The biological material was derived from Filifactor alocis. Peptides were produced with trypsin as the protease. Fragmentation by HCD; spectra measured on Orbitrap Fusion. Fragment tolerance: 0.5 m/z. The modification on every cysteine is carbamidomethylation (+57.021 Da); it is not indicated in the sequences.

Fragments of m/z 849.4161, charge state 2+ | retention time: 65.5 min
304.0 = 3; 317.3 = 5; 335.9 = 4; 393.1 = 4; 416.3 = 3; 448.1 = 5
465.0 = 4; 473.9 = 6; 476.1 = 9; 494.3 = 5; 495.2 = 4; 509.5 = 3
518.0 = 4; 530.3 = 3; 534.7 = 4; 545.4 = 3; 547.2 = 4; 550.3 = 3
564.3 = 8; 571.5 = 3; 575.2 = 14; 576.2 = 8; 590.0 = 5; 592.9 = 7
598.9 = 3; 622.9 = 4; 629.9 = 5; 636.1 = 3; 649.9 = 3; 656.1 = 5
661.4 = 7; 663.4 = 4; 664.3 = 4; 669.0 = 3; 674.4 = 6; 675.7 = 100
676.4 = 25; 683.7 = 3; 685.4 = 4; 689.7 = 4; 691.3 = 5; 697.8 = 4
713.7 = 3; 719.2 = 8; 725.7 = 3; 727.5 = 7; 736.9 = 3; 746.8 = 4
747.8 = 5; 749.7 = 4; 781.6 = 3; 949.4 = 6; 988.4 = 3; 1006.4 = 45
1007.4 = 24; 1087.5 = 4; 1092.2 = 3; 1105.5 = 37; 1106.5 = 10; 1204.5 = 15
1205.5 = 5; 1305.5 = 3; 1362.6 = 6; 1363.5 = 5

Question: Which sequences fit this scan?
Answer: DGYGTVVGTESESVGIK
Certainty: near certain

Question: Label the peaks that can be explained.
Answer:
1006.4,y10
1105.5,y11
1007.4,y10 13C
1204.5,y12
575.2,b6-H2O
1106.5,y11 13C
476.1,b5-H2O
719.2,y7
1362.6,y14
949.4,y9
1205.5,y12 13C
335.9,b3
393.1,b4
1087.5,y11-H2O
988.4,y10-H2O

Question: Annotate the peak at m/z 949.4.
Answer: The ion observed at m/z 949.4 is y9. It represents the last 9 residues (TESESVGIK), charge 1+.

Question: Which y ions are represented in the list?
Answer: y7, y9, y10, y11, y12 and y14.

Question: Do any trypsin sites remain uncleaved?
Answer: None.

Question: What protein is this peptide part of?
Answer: Acetylglutamate kinase (argB, D6GTX9), residues 276 to 292.